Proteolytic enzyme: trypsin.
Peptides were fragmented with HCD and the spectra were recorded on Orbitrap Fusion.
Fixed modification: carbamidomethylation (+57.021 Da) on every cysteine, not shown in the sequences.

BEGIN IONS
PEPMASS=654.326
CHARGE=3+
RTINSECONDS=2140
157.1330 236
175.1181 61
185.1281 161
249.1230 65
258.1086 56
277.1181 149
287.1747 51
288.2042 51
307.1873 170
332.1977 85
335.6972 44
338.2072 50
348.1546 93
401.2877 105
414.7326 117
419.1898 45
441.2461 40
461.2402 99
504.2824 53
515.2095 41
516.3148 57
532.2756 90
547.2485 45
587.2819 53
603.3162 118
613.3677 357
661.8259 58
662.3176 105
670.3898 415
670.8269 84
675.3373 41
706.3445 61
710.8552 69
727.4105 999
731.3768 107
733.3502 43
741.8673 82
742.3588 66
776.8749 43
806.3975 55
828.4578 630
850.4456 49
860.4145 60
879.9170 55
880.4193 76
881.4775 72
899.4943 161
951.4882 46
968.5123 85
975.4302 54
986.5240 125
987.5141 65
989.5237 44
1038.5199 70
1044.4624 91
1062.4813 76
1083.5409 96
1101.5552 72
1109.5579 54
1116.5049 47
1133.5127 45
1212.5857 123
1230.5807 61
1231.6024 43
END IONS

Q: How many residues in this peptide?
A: It has 19 residues.

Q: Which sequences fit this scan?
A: ALFEAAQEDSATGGPDLLR
Certainty: 99%

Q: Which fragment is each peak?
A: y(1) = 175.1181 | y(2) = 288.2042 | y(3) = 401.2877 | y(4) = 516.3148 | y(5) = 613.3677 | y(5)^2 = 307.1873 | y(6) = 670.3898 | y(6)^2 = 335.6972 | y(7) = 727.4105 | y(8) = 828.4578 | y(8)^2 = 414.7326 | y(9) = 899.4943 | y(10) = 986.5240 | y(11) = 1101.5552 | b(2) = 185.1281 | b(3) = 332.1977 | b(4) = 461.2402 | b(5) = 532.2756 | b(6) = 603.3162 | b(7) = 731.3768 | b(8) = 860.4145 | b(10) = 1062.4813 | b(11) = 1133.5127 | y(9)-H2O = 881.4775 | y(9)-H2O^2 = 441.2461 | y(10)-H2O = 968.5123 | y(11)-H2O = 1083.5409 | y(12)-H2O = 1212.5857 | y(13)-H2O^2 = 670.8269 | y(14)-H2O^2 = 706.3445 | y(15)-H2O^2 = 741.8673 | y(15)-NH3^2 = 742.3588 | y(17)-H2O^2 = 879.9170 | y(17)-NH3^2 = 880.4193 | b(10)-H2O = 1044.4624 | a(2) = 157.1330 | a(5) = 504.2824 | internal FE-CO = 249.1230 | internal QE = 258.1086 | internal FE = 277.1181 | internal FEA = 348.1546 | internal FEAA = 419.1898

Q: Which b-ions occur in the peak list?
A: b2, b3, b4, b5, b6, b7, b8, b10 and b11.

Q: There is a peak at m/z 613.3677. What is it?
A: m/z 613.3677 is labelled y(5), which refers to the last 5 residues (PDLLR), charge 1+.

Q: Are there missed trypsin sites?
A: No.

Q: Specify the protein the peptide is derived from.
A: Proteasome subunit beta (prcB, A0A0D8FX72), residues 211 to 229.